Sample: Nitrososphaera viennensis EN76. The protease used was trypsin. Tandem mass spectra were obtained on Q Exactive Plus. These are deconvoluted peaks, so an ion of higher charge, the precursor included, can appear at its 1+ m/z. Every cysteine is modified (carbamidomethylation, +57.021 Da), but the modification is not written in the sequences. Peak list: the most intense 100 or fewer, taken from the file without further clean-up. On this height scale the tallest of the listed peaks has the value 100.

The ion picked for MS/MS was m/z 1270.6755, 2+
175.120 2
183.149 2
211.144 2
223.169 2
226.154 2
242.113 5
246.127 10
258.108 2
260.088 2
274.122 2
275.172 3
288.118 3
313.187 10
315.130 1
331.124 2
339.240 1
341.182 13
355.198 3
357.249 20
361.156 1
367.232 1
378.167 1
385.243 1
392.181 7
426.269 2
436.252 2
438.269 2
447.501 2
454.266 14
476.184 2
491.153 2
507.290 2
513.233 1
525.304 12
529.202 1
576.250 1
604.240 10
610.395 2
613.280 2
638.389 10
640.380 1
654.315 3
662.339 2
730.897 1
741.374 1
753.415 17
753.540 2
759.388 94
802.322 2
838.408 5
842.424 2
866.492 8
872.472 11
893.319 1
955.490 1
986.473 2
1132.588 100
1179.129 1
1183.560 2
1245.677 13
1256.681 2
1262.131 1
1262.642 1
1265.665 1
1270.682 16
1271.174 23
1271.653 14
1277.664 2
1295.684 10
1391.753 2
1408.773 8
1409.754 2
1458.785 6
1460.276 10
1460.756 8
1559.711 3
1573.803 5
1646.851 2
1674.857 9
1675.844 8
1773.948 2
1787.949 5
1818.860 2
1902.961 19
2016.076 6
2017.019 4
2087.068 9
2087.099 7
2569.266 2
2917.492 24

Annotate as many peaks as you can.
int. IP-CO = 183.15, int. IP = 211.14, int. PK = 226.15, b3 = 242.11, a4 = 313.19, int. TDN = 331.12, int. IPK = 339.24, b4 = 341.18, int. PKE = 355.20, int. PGVI = 367.23, a5 = 426.27, b5-H2O = 436.25, int. PGVIA = 438.27, b5 = 454.27, b6-H2O = 507.29, b6 = 525.30, a7 = 610.40, int. PKEEE = 613.28, b7 = 638.39, y5 = 662.34, y6-H2O = 741.37, b8 = 753.42, y6 = 759.39, b9 = 866.49, y7 = 872.47, y9 = 1132.59, y10 = 1245.68, p²⁺ = 1270.68, p²⁺ 13C = 1271.17, b13-H2O = 1277.66, b13 = 1295.68, b14-NH3 = 1391.75, b14 = 1408.77, y12 = 1458.79, y13 = 1573.80, y14 = 1674.86, y15 = 1787.95, y16 = 1902.96, y18 = 2087.10

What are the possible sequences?
SPGVIALDITDNVIPYIPKEEEK (confidence 99%)

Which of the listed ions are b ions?
b3, b4, b5, b6, b7, b8, b9, b13 and b14.

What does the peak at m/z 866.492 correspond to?
m/z: 866.492 | Ion: b9 | Description: the first 9 residues (SPGVIALDI), charge 1+

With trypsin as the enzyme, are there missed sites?
Total missed: 1 (after K19).

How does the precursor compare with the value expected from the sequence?
The m/z calculates to 1270.6783, so the error is -2.2 ppm.